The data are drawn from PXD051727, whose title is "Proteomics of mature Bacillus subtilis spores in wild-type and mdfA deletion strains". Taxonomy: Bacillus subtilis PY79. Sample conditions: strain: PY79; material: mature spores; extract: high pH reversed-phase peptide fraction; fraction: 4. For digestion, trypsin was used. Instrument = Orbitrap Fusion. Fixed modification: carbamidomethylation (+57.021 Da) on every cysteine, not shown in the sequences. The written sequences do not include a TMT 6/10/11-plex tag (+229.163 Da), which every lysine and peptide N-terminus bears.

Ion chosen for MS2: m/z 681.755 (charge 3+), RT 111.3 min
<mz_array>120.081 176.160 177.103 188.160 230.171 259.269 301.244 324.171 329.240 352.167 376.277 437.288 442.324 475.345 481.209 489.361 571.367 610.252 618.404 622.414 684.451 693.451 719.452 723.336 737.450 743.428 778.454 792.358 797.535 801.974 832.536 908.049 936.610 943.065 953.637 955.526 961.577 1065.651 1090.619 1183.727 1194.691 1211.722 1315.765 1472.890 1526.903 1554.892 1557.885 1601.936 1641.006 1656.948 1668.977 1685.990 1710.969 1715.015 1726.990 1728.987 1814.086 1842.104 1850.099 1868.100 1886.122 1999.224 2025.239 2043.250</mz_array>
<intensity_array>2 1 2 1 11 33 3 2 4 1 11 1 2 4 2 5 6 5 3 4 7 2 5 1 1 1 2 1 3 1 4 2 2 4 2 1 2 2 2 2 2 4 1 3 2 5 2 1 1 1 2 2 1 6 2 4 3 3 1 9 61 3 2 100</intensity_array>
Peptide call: VLEIIREELTEIK (confident)
Chemical formula: C87[13C]8H165N19[15N]2O27 | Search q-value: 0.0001 | Protein: DNA gyrase subunit A (gyrA, P05653) | Residues: 464-476
What each peak is:
376.277 y1
489.361 y2
618.404 y3
719.452 y4
832.536 y5
961.577 y6
1090.619 y7
1472.890 y10
1601.936 y11
1715.015 y12
329.240 b1
442.324 b2
571.367 b3
684.451 b4
797.535 b5
953.637 b6
1211.722 b8
1554.892 b11
936.610 b6-NH3
1065.651 b7-NH3
1194.691 b8-NH3
301.244 a1
1183.727 a8
1526.903 a11
2043.250 prec
230.171 cleaved tag